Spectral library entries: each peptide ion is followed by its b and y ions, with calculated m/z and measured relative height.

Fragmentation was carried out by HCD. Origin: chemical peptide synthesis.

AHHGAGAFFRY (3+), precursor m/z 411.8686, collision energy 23
> 173.585:88 "b3^2+"
> 182.081:255 "y1"
> 202.095:346 "b4^2+"
> 209.103:376 "b2"
> 237.614:1844 "b5^2+"
> 243.129:371 "y3^2+"
> 266.125:3027 "b6^2+"
> 301.643:6577 "b7^2+"
> 316.663:4551 "y4^2+"
> 338.182:1002 "y2"
> 346.162:611 "b3"
> 352.182:493 "y5^2+"
> 375.178:1501 "b8^2+"
> 380.692:157 "y6^2+"
> 403.184:740 "b4"
> 448.712:99 "b9^2+"
> 474.221:1080 "b5"
> 485.251:10000 "y3"
> 513.251:967 "y9^2+"
> 526.762:225 "b10^2+"
> 531.242:3455 "b6"
> 581.781:814 "y10^2+"
> 602.279:4941 "b7"
> 632.319:9355 "y4"
> 703.356:1109 "y5"
> 749.348:373 "b8"
> 760.378:2527 "y6"
> 831.415:116 "y7"
> 888.436:191 "y8"

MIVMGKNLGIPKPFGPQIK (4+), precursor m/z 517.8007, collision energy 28
> 147.113:764 "y1"
> 245.132:2169 "b2"
> 260.197:203 "y2"
> 344.200:558 "b3"
> 393.729:934 "y7^2+"
> 506.303:1792 "y9^2+"
> 531.987:958 "y15^3+"
> 542.330:184 "y5"
> 575.668:3643 "y16^3+"
> 591.356:627 "y11^2+"
> 608.690:10000 "y17^3+"
> 646.385:2510 "y18^3+"
> 647.898:322 "y12^2+"
> 689.398:280 "y6"
> 704.919:638 "y13^2+"
> 774.400:320 "b7"
> 786.451:2991 "y7"
> 797.477:1851 "y15^2+"
> 862.998:1130 "y16^2+"
> 1011.599:658 "y9"

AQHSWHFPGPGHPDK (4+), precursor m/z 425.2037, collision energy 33
> 147.113:6162 "y1"
> 180.100:1510 "y3^2+"
> 200.103:2294 "b2"
> 248.629:916 "y4^2+"
> 262.140:4138 "y2"
> 268.805:1421 "y8^3+"
> 325.666:1963 "y6^2+"
> 337.162:1566 "b3"
> 350.163:339 "b9^3+"
> 354.177:1176 "y7^2+"
> 359.193:10000 "y3"
> 374.170:4307 "b6^2+"
> 402.704:5791 "y8^2+"
> 424.194:1174 "b4"
> 447.704:1039 "b7^2+"
> 476.238:430 "y9^2+"
> 496.251:1261 "y4"
> 524.741:964 "b9^2+"
> 553.273:1405 "y5"
> 601.778:305 "b11^2+"
> 610.273:654 "b5"
> 650.326:4248 "y6"
> 707.347:6890 "y7"
> 747.332:1898 "b6"
> 804.400:3865 "y8"
> 894.401:298 "b7"

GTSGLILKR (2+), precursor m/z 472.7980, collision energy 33
> 159.076:2159 "b2"
> 175.119:3176 "y1"
> 246.108:189 "b3"
> 265.195:529 "y4^2+"
> 303.130:488 "b4"
> 303.214:1656 "y2"
> 321.737:837 "y5^2+"
> 350.247:1907 "y6^2+"
> 393.763:5327 "y7^2+"
> 416.214:398 "b5"
> 416.298:5796 "y3"
> 444.287:1390 "y8^2+"
> 529.382:9326 "y4"
> 642.466:2495 "y5"
> 699.488:6279 "y6"
> 786.520:10000 "y7"
> 887.567:45 "y8"